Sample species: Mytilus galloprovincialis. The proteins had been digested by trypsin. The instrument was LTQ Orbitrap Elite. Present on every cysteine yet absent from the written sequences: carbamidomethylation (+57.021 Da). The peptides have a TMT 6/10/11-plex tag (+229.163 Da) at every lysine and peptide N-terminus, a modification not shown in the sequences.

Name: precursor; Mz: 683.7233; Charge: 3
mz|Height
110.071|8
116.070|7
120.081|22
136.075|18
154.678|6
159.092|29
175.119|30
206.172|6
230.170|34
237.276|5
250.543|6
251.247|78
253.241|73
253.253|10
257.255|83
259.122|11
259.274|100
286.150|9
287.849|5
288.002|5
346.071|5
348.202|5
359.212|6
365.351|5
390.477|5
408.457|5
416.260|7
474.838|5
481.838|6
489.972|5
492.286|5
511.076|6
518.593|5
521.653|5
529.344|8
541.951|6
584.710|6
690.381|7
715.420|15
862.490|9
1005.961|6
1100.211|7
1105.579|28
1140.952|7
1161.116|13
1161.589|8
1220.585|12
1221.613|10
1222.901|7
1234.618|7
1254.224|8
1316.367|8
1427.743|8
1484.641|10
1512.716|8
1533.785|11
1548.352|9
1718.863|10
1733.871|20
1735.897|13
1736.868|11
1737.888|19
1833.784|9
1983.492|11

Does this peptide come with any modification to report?
No modification to report.

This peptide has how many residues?
Its length is 12 residues.

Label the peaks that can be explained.
ion	m/z
y1 +R	175.119
y3 +LQ	416.260
y4 +L	529.344
y5 +W	715.420
y6 +F	862.490
y8 +NE	1105.579
b1 +E	359.212
y2-NH3	286.150
imm(F)	120.081
imm(W)	159.092
tag ion	230.170

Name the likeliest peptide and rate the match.
- EKLDNEFWLLQR, probability 0.99

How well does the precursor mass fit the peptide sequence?
A theoretical m/z of 683.7226 puts the error at +1.0 ppm.

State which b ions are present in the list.
b1.

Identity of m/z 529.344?
The peak at m/z 529.344 is the ion y4, which here means the last 4 residues (LLQR), charge 1+.

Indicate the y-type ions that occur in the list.
y1, y3, y4, y5, y6 and y8.